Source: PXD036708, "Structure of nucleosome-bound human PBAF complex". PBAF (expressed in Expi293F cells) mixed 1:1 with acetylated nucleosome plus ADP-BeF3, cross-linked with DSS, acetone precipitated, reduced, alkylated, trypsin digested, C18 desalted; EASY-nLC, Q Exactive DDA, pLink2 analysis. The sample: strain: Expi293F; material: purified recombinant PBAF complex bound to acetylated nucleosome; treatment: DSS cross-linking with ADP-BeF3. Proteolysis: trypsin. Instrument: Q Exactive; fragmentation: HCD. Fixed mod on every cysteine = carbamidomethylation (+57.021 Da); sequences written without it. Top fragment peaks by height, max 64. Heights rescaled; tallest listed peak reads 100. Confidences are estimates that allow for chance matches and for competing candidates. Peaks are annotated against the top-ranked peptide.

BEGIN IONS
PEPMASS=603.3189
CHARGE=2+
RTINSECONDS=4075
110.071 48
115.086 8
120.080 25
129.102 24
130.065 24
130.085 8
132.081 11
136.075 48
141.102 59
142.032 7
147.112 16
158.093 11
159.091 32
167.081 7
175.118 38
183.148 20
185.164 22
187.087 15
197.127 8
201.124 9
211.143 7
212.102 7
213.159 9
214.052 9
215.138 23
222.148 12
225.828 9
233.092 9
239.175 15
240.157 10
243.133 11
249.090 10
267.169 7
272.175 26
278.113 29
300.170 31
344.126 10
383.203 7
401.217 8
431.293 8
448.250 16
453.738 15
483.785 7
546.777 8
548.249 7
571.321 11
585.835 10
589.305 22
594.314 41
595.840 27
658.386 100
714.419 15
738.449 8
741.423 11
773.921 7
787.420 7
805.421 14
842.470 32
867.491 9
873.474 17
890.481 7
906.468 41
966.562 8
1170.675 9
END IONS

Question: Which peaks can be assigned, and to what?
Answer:
y1-NH3 158.093
immonium W 159.091
y1 175.118
a2 272.175
b2 300.170
b3-H2O 383.203
b3 401.217
y4 448.250
y8^2 453.738
y9^2 546.777
b4 548.249
precursor-CH4SO^2 571.321
precursor-H2O^2 594.314
y6 658.386
y7-CH4SO 741.423
y7 805.421
y8-CH4SO 842.470
y8 906.468

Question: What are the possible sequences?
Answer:
1. LWTM(ox)PISSVR, probability 0.99

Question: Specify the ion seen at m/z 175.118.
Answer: It is y1 at m/z 175.118: the last residue (R), charge 1+.

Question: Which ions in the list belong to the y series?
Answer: y1, y4, y6, y7, y8 and y9.

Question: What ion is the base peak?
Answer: m/z 658.386, ion y6, the last 6 residues (PISSVR), charge 1+.

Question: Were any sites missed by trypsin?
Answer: Count: 0.